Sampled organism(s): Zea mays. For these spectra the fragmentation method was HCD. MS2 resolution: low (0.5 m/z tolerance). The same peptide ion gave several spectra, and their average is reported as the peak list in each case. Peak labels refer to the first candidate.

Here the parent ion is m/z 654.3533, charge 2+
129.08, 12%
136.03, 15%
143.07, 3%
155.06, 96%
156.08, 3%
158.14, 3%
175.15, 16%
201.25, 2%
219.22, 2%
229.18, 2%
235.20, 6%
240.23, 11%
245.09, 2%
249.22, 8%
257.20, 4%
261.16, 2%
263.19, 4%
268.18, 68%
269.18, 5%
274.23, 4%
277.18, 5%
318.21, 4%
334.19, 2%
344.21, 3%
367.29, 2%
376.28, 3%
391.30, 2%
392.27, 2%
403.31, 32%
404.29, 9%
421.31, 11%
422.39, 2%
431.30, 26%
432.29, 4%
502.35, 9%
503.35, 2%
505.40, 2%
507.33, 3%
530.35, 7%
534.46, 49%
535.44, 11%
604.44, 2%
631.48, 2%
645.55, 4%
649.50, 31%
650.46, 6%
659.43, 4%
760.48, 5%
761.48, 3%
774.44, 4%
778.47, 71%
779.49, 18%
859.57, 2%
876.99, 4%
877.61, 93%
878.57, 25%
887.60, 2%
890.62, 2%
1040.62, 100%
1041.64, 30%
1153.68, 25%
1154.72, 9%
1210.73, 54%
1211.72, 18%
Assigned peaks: Y immonium at 136.03; b2 at 155.06; y1-NH3 at 158.14; y1 at 175.15; a3 at 240.23; y2-NH3 at 257.20; b3 at 268.18; y2 at 274.23; y3-H2O or a4 at 403.31; y3 at 421.31; y3 M+1 at 422.39; b4 at 431.30; b4 M+1 at 432.29; a5 at 502.35; b5 at 530.35; y4 at 534.46; y4 M+1 at 535.44; prec-H2O 2+ at 645.55; y5 at 649.50; y5 M+1 at 650.46; b6 at 659.43; y6-H2O at 760.48; b7 at 774.44; y6 at 778.47; y6 M+1 at 779.49; y7 at 877.61; y7 M+1 at 878.57; b8 at 887.60; y8 at 1040.62; y8 M+1 at 1041.64; y9 at 1153.68; y9 M+1 at 1154.72; y10 at 1210.73; y10 M+1 at 1211.72
Candidate: PGLYVEDIFVR (0.99)
Calculated monoisotopic mass: 1306.6921 Da | Cleavages seen: 10 of 10